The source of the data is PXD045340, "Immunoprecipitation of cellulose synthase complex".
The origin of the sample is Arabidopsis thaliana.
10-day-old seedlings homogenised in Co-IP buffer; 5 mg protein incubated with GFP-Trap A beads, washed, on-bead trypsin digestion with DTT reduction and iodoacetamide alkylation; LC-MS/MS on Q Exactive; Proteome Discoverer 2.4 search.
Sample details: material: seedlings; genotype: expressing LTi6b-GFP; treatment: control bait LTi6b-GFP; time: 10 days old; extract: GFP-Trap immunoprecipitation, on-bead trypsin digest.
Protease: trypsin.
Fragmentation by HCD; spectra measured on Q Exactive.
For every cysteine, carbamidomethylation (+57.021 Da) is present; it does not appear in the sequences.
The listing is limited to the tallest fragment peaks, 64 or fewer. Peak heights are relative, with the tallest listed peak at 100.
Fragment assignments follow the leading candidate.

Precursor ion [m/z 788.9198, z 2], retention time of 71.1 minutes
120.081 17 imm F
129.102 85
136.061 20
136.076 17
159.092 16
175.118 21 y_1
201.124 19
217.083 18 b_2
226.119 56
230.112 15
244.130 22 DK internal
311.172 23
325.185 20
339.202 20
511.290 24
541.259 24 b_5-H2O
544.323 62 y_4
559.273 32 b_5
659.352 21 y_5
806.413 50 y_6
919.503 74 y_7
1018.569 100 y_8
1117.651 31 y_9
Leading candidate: SEDKVVIFDLQQR
Certainty: 0.99
Precursor mass error: -0.4 ppm; Intensity explained: 60%; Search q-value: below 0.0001; Precursor neutral mass: 1575.825 Da; Residues the ladder does not order: S1-E2, D3-K4, L10-Q12